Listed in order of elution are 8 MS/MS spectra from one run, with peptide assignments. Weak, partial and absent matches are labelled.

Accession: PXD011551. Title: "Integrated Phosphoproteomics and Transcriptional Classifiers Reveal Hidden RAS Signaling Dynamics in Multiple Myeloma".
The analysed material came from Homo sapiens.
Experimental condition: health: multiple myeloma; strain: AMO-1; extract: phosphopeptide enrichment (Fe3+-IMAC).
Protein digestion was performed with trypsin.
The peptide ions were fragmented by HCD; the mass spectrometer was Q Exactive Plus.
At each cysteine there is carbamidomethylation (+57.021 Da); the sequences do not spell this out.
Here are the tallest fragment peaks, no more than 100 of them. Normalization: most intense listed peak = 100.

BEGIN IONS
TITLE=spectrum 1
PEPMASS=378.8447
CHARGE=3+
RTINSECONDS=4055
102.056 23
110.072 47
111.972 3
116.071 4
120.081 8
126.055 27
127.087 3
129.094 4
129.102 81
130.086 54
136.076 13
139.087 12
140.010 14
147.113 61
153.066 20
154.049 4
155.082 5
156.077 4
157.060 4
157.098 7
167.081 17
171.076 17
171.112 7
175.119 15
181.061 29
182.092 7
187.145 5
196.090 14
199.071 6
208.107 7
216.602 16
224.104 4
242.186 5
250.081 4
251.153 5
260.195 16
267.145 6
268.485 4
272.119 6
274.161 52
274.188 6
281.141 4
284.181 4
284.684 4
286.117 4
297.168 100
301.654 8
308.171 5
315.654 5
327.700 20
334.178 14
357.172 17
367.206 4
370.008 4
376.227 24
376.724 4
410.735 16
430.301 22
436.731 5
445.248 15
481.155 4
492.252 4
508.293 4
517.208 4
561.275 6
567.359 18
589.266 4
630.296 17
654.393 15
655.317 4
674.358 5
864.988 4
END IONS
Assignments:
- 102.056: a1
- 110.072: imm. H
- 129.102: y1-H2O
- 130.086: y1-NH3
- 147.113: y1
- 187.145: y3²⁺
- 199.071: b2-H2O
- 242.186: y2-H2O
- 251.153: y7³⁺
- 260.195: y2
- 284.181: y5²⁺
- 308.171: internal HGL
- 327.700: y6²⁺
- 376.227: y7²⁺
- 410.735: y8-H3PO4²⁺
- 430.301: y4
- 492.252: internal PSHGL
- 567.359: y5
- 654.393: y6
Potential peptides: {"ESS(+79.97)PSHGLLK": "fairly confident", "ES(+79.97)SPSHGLLK": "doubtful"}
Too few site-determining ions to place the modification firmly.
PTMs: phosphorylation on S3
Elemental formula: C45H76N13O19P
Error: +0.4 ppm
Precursor neutral mass: 1133.512 Da

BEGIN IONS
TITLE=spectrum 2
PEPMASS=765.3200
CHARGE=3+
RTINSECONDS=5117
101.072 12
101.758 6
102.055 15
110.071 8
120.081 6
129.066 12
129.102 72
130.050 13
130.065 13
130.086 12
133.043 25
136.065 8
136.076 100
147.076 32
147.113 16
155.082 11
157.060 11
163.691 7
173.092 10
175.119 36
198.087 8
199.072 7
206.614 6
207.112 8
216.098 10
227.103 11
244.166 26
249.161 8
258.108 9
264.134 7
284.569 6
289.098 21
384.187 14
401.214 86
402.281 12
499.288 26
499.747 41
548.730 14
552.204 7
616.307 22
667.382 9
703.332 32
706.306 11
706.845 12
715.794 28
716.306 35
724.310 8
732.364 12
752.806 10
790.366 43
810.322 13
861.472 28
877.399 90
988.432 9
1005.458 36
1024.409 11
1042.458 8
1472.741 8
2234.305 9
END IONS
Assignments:
- 101.072: imm. Q
- 102.055: imm. E
- 133.043: imm. C(cam)
- 175.119: y1
- 384.187: y3-NH3
- 401.214: y3
- 616.307: y5
- 703.332: y6
- 706.306: b5-H2O
- 724.310: b5
- 752.806: b13²⁺
- 790.366: y7
- 877.399: y8
- 988.432: y9-NH3
- 1005.458: y9
Potential peptides: {"LRS(+79.97)WTSSGSSCQSSSSQPER": "leaning", "LRSWT(+79.97)SSGSSCQSSSSQPER": "doubtful"}
Too few site-determining ions to place the modification firmly.
Precursor neutral mass: 2292.938 Da

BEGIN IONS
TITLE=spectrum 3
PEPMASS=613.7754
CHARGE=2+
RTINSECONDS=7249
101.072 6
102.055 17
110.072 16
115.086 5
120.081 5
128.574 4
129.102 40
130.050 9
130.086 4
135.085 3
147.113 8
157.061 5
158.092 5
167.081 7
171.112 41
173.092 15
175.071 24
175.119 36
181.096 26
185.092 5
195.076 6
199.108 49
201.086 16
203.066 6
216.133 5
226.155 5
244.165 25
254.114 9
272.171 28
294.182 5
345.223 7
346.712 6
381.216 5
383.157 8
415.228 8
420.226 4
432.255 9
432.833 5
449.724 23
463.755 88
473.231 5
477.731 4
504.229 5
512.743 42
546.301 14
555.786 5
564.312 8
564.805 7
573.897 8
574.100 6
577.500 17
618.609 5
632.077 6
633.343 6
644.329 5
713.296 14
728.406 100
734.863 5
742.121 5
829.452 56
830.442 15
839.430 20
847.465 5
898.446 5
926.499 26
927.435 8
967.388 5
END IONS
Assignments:
- 158.092: y1-NH3
- 167.081: internal SP-H2O
- 171.112: internal GI
- 175.071: a2
- 175.119: y1
- 181.096: internal PT-H2O
- 185.092: internal SP
- 199.108: internal PT
- 203.066: b2
- 345.223: y3
- 383.157: b4-H2O
- 415.228: y4-NH3
- 432.255: y4
- 463.755: y9-H3PO4²⁺
- 504.229: y9-NH3²⁺
- 512.743: y9²⁺
- 546.301: y5
- 713.296: y6
- 728.406: y7-H3PO4
- 829.452: y8-H3PO4
- 926.499: y9-H3PO4
- 927.435: y8
Potential peptides: {"DSPTLS(+79.97)NSGIR": "confident"}
PTMs: phosphorylation on S6
Elemental formula: C46H80N15O22P
Error: +1.8 ppm
Precursor neutral mass: 1225.536 Da

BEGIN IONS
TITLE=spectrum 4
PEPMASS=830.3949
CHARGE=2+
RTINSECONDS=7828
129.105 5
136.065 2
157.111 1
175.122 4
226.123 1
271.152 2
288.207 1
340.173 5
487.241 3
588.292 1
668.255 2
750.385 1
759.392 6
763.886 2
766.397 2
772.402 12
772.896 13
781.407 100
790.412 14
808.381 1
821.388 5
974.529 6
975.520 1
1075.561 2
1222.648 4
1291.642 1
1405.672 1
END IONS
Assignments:
- 175.122: y1
- 271.152: b2
- 288.207: y2
- 340.173: b3-H3PO4
- 487.241: b4-H3PO4
- 588.292: b5-H3PO4
- 668.255: b5-H2O
- 781.407: precursor-H3PO4²⁺
- 821.388: precursor-H2O²⁺
- 974.529: y9
- 1075.561: y10
- 1222.648: y11
- 1291.642: y12-H3PO4
Potential peptides: {"RNS(+79.97)FTPLSSSNTIR": "fairly confident"}
PTMs: phosphorylation on S3
Elemental formula: C66H111N22O26P
Error: -1.5 ppm
Precursor neutral mass: 1658.775 Da

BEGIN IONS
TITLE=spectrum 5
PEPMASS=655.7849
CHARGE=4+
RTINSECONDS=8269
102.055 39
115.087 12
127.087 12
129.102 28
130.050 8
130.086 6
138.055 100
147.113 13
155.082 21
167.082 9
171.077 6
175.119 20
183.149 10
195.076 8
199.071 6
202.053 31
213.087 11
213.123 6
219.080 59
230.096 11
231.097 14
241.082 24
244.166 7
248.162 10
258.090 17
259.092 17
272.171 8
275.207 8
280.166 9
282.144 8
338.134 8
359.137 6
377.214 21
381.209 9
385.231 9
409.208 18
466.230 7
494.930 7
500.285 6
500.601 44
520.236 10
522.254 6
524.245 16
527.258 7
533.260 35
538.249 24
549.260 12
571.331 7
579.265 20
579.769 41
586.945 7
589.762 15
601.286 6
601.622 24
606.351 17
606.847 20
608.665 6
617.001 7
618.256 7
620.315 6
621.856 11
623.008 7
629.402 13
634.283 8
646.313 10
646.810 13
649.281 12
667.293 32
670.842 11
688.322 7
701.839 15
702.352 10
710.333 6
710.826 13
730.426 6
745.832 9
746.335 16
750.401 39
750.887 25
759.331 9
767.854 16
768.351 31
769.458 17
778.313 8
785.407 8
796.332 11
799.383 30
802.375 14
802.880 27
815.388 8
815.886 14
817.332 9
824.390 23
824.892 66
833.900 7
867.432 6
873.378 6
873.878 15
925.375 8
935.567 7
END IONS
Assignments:
- 102.055: a1
- 129.102: y1-H2O
- 130.086: y1-NH3
- 147.113: y1
- 231.097: a2
- 241.082: b2-H2O
- 259.092: b2
- 275.207: y2
- 338.134: b3-H2O
- 359.137: internal PCT
- 385.231: y7-H3PO4²⁺
- 533.260: y14³⁺
- 538.249: b5-H3PO4
- 571.331: y11-H3PO4²⁺
- 618.256: internal PCTSTA
- 620.315: y11²⁺
- 621.856: y12-H3PO4²⁺
- 629.402: y5
- 667.293: b6-H3PO4
- 670.842: y12²⁺
- 750.401: y14-H3PO4²⁺
- 769.458: y7-H3PO4
- 796.332: b7-H3PO4
- 799.383: y14²⁺
- 867.432: y7
- 925.375: b8-H3PO4
Potential peptides: {"EEPLS(+79.97)EEEPCTSTAIAS(+79.97)PEKKK": "confident"}
PTMs: phosphorylation on S5 and phosphorylation on S17
Elemental formula: C103H172N26O47P2S
Error: +1.6 ppm
Precursor neutral mass: 2619.110 Da

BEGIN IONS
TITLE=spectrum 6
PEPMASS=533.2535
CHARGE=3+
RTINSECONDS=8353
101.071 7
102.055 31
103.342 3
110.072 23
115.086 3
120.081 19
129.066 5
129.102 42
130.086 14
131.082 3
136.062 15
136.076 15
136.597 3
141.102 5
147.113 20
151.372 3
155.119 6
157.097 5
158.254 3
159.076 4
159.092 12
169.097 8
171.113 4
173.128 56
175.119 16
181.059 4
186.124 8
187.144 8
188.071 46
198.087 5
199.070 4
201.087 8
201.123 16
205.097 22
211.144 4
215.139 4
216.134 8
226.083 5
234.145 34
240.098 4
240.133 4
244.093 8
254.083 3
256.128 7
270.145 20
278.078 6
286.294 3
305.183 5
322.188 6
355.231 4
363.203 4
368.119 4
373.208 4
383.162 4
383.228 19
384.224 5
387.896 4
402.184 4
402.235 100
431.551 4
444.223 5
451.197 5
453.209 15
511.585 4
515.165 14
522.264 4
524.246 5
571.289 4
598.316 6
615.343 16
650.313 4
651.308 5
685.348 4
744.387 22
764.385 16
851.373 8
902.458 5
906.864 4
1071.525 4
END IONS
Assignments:
- 101.071: imm. Q
- 102.055: imm. E
- 129.102: y1-H2O
- 130.086: y1-NH3
- 131.082: internal SA-CO
- 141.102: internal PA-CO
- 147.113: y1
- 159.076: internal SA
- 169.097: internal PA
- 173.128: a2
- 201.087: internal AE
- 201.123: b2
- 216.134: y2-H2O
- 226.083: internal EN-H2O
- 234.145: y2
- 244.093: internal EN
- 256.128: internal PAS
- 270.145: b3-H3PO4
- 305.183: y3
- 368.119: b3
- 383.228: b4-H3PO4
- 384.224: y4-H2O
- 402.235: y4
- 598.316: b6-H3PO4
- 615.343: y6
- 685.348: b7-H3PO4
- 744.387: y7
- 902.458: y9
Potential peptides: {"SIS(+79.97)LSQSAENVPASK": "fairly confident", "SISLS(+79.97)QSAENVPASK": "doubtful"}
Too few site-determining ions to place the modification firmly.
PTMs: phosphorylation on S3
Elemental formula: C63H109N18O28P
Error: -0.6 ppm
Precursor neutral mass: 1596.739 Da

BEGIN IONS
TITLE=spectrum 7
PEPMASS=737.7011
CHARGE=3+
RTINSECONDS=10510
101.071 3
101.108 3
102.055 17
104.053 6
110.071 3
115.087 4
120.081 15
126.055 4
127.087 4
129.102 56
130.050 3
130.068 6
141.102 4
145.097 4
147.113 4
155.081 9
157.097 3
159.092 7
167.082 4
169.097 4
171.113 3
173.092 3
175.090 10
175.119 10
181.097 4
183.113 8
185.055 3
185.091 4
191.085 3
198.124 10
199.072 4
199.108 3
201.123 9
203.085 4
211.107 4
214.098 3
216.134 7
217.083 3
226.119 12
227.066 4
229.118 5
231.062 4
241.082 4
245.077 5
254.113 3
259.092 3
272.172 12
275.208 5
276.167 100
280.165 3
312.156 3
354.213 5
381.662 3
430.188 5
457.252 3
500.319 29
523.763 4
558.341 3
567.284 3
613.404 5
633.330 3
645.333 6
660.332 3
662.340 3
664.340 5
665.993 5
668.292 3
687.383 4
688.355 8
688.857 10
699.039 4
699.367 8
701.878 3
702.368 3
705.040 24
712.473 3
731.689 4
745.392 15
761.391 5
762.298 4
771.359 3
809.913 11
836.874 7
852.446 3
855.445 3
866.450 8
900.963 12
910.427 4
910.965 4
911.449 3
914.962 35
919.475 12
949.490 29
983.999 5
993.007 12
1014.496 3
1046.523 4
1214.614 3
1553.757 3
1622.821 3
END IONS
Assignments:
- 101.108: a1
- 102.055: imm. E
- 120.081: imm. F
- 157.097: b3²⁺
- 175.119: y1
- 198.124: b2-H2O
- 199.108: b2-NH3
- 216.134: b2
- 276.167: y2
- 523.763: y10²⁺
- 645.333: y12²⁺
- 665.993: y18³⁺
- 701.878: y13²⁺
- 705.040: precursor-H3PO4³⁺
- 731.689: precursor-H2O³⁺
- 745.392: y14²⁺
- 809.913: y15²⁺
- 866.450: y16²⁺
- 900.963: y17-H3PO4²⁺
- 919.475: b18-H3PO4²⁺
- 993.007: y19-H3PO4²⁺
- 1046.523: y10
Potential peptides: {"KSPS(+79.97)LESLSRPPSLGFGDTR": "confident"}
PTMs: phosphorylation on S4
Elemental formula: C92H152N27O34P
Error: +3.7 ppm
Precursor neutral mass: 2210.081 Da

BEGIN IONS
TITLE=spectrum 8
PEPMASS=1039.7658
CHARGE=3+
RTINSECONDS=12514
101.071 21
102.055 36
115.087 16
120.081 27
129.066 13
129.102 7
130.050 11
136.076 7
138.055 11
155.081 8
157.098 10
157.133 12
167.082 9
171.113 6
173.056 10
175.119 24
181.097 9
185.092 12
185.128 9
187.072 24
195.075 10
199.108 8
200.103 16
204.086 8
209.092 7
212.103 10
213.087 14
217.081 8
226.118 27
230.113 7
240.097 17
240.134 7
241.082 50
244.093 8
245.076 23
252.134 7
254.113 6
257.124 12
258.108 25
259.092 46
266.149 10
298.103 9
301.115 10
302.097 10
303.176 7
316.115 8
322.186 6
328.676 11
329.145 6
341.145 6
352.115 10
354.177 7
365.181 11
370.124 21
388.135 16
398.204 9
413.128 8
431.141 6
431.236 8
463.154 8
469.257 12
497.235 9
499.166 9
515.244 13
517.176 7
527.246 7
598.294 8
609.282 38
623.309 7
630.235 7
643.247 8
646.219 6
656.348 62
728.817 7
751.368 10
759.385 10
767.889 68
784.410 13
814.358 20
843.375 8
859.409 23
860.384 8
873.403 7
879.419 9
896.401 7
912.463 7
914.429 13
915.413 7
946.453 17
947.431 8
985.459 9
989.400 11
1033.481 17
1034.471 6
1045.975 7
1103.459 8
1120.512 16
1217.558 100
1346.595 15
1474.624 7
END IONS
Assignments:
- 101.071: imm. Q
- 102.055: imm. E
- 120.081: imm. F
- 157.133: a2
- 175.119: y1
- 185.128: b2
- 322.186: y2
- 329.145: internal AQE
- 398.204: internal PTAQ
- 469.257: y3
- 497.235: b6-H2O
- 515.244: b6
- 527.246: internal PTAQE
- 598.294: y4
- 609.282: y11²⁺
- 728.817: y13-H2O²⁺
- 814.358: b9-H3PO4
- 859.409: y7
- 946.453: y8
- 1033.481: y9
- 1103.459: y20²⁺
- 1120.512: y10
- 1217.558: y11
- 1346.595: y12
- 1474.624: b15-H3PO4
Potential peptides: {"AIGSGESET(+79.97)PPST(+79.97)PTAQEPSSSGGFEFFR": "tentative", "AIGSGESET(+79.97)PPS(+79.97)TPTAQEPSSSGGFEFFR": "doubtful", "AIGSGESET(+79.97)PPSTPT(+79.97)AQEPSSSGGFEFFR": "doubtful", "AIGSGES(+79.97)ETPPST(+79.97)PTAQEPSSSGGFEFFR": "doubtful"}
Too few site-determining ions to place the modification firmly.
Precursor neutral mass: 3116.276 Da